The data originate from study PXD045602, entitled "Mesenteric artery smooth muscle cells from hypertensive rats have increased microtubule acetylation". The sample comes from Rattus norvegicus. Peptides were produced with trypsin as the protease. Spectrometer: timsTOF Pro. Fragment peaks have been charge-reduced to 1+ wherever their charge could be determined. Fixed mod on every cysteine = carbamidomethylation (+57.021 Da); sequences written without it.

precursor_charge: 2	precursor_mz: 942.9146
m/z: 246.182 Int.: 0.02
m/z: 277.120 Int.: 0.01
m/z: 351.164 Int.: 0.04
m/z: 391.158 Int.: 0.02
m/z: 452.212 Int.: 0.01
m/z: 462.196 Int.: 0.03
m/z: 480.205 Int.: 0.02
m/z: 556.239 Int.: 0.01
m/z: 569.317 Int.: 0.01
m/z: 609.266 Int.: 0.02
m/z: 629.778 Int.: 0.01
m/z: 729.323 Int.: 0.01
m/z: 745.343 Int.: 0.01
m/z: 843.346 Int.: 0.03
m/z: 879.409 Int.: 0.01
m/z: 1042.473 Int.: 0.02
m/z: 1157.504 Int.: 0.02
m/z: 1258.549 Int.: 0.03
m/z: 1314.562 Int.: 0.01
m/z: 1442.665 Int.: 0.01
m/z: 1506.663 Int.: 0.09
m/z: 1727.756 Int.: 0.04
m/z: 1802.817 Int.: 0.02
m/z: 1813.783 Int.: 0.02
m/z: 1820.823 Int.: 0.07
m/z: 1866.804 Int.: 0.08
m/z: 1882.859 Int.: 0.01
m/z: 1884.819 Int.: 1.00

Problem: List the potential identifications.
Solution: ASGYTFTDYYM[+15.9949]HWVK - 99%

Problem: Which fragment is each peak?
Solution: {"y2": 246.182, "a5": 452.212, "b5-H2O": 462.196, "b5": 480.205, "y4": 569.317, "b6-H2O": 609.266, "y9++": 629.778, "b8": 843.346, "y6": 879.409, "y7": 1042.473, "y8": 1157.504, "y9": 1258.549, "y11-CH4SO": 1442.665, "y11": 1506.663, "y14": 1813.783, "prec": 1884.819}

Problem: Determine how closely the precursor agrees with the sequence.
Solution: A theoretical m/z of 942.9167 puts the error at -2.2 ppm.